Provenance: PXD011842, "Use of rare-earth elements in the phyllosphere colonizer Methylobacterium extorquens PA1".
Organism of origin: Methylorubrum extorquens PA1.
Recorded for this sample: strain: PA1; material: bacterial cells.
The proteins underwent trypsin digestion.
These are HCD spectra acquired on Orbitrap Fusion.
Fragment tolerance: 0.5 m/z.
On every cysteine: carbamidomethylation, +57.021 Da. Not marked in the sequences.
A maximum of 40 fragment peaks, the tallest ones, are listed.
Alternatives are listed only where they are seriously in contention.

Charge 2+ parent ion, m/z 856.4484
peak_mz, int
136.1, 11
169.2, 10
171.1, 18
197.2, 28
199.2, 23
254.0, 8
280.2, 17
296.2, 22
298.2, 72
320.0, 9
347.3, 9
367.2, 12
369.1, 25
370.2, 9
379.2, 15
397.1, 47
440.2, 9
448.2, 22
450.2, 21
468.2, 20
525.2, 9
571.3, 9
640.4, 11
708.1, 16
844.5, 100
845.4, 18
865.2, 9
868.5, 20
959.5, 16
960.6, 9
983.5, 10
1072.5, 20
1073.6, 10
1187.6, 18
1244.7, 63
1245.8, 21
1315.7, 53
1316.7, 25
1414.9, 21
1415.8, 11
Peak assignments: 171.1 (a2), 199.2 (b2), 280.2 (b3-H2O), 298.2 (b3), 347.3 (y3), 379.2 (b4-H2O), 397.1 (b4), 440.2 (a5), 448.2 (y4), 450.2 (b5-H2O), 468.2 (b5), 525.2 (b6), 640.4 (b7), 708.1 (y14^2), 844.5 (y8), 845.4 (y8 13C), 868.5 (b9), 959.5 (y9), 960.6 (y9 13C), 1072.5 (y10), 1073.6 (y10 13C), 1187.6 (y11), 1244.7 (y12), 1245.8 (y12 13C), 1315.7 (y13), 1316.7 (y13 13C), 1414.9 (y14), 1415.8 (y14 13C)
Peptide matches:
* TPVVAGDLDPEAVTTAR: secure
Modifications: none
Chemical formula: C73H122N20O27
Calculated mass: 1710.8788 Da
Share of listed intensity explained: 81%
Cleavages seen: 10 of 16
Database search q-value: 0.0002
Protein's organism: Methylorubrum extorquens
Measured neutral mass: 1710.882 Da
Order not fixed by the main ion series: T1-P2, P10-V13, T15-R17